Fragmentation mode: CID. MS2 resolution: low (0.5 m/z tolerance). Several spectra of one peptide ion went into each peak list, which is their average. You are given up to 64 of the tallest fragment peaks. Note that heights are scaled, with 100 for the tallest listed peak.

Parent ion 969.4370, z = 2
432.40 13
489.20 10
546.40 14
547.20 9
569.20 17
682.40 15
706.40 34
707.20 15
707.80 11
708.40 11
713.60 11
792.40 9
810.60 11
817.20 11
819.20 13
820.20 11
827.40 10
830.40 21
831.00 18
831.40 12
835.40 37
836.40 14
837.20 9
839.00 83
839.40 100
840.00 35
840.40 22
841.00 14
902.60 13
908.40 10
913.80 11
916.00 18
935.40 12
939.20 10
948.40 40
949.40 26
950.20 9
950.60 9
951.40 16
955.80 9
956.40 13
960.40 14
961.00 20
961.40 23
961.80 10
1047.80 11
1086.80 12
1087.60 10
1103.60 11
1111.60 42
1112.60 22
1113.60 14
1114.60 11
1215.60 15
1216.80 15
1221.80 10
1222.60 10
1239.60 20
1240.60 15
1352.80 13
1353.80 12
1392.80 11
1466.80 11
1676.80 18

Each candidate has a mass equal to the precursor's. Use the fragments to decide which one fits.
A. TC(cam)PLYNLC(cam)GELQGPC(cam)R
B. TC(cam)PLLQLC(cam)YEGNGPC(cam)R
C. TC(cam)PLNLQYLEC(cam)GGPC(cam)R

Answer: C
Count of matched b and y ions: 6 for A, 8 for B and 15 for C.

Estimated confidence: 99%
Peaks accounted for: 432.40 is y3+, 489.20 is y4+, 546.40 is y5+, 569.20 is b5-NH3+, 682.40 is b6-NH3+, 706.40 is y6+, 810.60 is b7-NH3+, 827.40 is b7+, 835.40 is y7+, 836.40 is y7+ isotope, 839.00 is y14++, 948.40 is y8+, 949.40 is y8+ isotope, 960.40 is p-H2O++, 1103.60 is b9+, 1111.60 is y9+, 1112.60 is y9+ isotope, 1215.60 is b10-NH3+, 1222.60 is y10-NH3+, 1239.60 is y10+, 1240.60 is y10+ isotope, 1352.80 is y11+, 1353.80 is y11+ isotope, 1392.80 is b11+, 1466.80 is y12+, 1676.80 is y14+